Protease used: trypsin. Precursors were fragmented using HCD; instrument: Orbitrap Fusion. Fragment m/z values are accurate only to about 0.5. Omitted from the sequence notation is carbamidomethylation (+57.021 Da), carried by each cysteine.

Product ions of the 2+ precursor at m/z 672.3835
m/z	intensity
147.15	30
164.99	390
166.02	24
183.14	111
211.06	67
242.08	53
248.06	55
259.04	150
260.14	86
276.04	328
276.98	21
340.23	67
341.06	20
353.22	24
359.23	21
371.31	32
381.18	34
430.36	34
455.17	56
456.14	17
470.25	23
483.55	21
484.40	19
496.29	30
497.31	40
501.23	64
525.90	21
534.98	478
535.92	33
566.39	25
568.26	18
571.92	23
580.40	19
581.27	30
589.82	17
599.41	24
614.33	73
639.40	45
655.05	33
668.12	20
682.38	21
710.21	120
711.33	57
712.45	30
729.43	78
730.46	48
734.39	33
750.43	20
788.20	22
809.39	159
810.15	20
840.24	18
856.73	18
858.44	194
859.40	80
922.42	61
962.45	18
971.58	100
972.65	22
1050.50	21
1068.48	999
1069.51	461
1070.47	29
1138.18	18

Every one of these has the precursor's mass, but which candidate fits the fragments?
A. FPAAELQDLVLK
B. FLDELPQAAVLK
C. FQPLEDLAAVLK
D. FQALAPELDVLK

Candidate C: FQPLEDLAAVLK. Matched b and y ion counts: 3 for A, 6 for B, 13 for C and 6 for D.

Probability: 0.99
Marked peaks: 147.15 is y1; 248.06 is a2; 259.04 is b2-NH3; 260.14 is y2; 276.04 is b2; 359.23 is y3; 430.36 is y4; 501.23 is y5; 534.98 is y10++; 614.33 is y6; 729.43 is y7; 730.46 is y7 13C; 858.44 is y8; 859.40 is y8 13C; 971.58 is y9; 972.65 is y9 13C; 1050.50 is y10-H2O; 1068.48 is y10; 1069.51 is y10 13C